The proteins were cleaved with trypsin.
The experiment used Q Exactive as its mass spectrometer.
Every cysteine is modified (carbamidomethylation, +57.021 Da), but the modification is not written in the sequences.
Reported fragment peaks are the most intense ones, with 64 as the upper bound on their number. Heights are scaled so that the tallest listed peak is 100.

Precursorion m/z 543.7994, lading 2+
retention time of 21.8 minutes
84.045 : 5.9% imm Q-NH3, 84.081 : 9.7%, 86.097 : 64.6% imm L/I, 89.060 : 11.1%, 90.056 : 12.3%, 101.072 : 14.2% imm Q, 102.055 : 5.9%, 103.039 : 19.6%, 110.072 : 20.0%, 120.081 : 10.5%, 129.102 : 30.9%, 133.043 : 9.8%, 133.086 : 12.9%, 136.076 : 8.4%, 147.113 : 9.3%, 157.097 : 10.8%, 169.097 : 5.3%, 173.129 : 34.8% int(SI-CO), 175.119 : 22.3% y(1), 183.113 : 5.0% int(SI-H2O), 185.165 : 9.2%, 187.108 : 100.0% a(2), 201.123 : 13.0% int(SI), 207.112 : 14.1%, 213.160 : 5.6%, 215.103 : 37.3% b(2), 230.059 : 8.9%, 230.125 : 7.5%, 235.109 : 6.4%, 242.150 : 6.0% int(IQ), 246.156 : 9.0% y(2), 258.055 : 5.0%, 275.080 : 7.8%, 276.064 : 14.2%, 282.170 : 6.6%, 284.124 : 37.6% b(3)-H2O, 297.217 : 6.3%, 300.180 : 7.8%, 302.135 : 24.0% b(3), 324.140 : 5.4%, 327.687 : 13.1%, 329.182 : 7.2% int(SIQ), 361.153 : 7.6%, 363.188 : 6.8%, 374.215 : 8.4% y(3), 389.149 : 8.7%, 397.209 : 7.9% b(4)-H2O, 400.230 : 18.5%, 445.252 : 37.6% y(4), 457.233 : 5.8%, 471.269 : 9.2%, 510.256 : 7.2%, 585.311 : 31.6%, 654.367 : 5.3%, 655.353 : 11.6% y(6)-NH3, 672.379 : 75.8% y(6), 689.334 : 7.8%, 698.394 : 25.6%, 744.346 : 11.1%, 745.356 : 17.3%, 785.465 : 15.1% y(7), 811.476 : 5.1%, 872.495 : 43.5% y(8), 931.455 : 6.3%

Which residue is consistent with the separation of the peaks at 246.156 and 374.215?
Observed 128.059, residue mass 128.059, matched to glutamine (Q).

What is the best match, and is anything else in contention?
DVSIQVAQAR 99%

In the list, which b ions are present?
b2 and b3.

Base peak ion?
At m/z 187.108 the ion is a(2), which denotes the first 2 residues (DV), charge 1+, minus CO.

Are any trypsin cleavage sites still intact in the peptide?
None.

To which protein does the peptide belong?
Efflux transporter, HAE1 family, outer membrane efflux protein (MXAN_5030, Q1D2D8), residues 375 to 384.